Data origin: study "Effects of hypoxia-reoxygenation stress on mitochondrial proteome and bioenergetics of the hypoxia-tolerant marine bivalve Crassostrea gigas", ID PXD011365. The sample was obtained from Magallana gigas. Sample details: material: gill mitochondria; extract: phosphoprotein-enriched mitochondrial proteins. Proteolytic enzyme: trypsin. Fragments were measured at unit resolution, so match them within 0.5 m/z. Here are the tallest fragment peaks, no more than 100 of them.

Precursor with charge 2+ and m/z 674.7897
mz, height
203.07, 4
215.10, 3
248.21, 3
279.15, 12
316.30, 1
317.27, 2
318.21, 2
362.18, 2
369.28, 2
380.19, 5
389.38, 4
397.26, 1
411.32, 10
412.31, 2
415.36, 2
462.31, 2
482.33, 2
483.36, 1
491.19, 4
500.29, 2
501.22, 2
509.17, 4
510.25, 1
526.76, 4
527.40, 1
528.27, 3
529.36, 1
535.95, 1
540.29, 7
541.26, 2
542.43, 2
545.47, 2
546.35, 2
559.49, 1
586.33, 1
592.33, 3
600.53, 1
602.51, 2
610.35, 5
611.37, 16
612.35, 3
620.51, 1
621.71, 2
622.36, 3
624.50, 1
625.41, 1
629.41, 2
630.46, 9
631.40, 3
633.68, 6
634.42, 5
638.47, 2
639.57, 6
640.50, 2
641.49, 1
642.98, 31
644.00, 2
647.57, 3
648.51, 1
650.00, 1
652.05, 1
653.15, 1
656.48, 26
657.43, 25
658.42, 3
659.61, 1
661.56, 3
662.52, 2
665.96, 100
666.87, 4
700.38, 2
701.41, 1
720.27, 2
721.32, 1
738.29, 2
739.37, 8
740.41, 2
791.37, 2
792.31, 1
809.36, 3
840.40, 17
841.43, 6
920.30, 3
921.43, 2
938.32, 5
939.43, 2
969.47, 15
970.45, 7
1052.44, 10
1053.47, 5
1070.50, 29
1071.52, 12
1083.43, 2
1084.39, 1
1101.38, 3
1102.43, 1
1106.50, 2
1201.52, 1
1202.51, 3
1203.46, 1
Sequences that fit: {"M(ox)MTETQAEYTK": 0.65, "MM(ox)TETQAEYTK": 0.30}
These differ only in where the modification sits.
Peak assignments (first sequence): 665.96 is parent-H2O²⁺; 1070.50 is y9; 840.40 is y7; 611.37 is y5; 969.47 is y8; 1071.52 is y9 13C; 279.15 is b2; 1052.44 is y9-H2O; 411.32 is y3; 739.37 is y6; 540.29 is y4; 970.45 is y8 13C; 841.43 is y7 13C; 380.19 is b3; 938.32 is b8; 610.35 is b5; 509.17 is b4; 491.19 is b4-H2O; 920.30 is b8-H2O; 1202.51 is b10; 1101.38 is b9; 612.35 is y5 13C; 809.36 is b7; 248.21 is y2; 362.18 is b3-H2O; 939.43 is b8 13C; 740.41 is y6 13C; 412.31 is y3 13C; 541.26 is y4 13C; 1203.46 is b10 13C; 510.25 is b4 13C; 1102.43 is b9 13C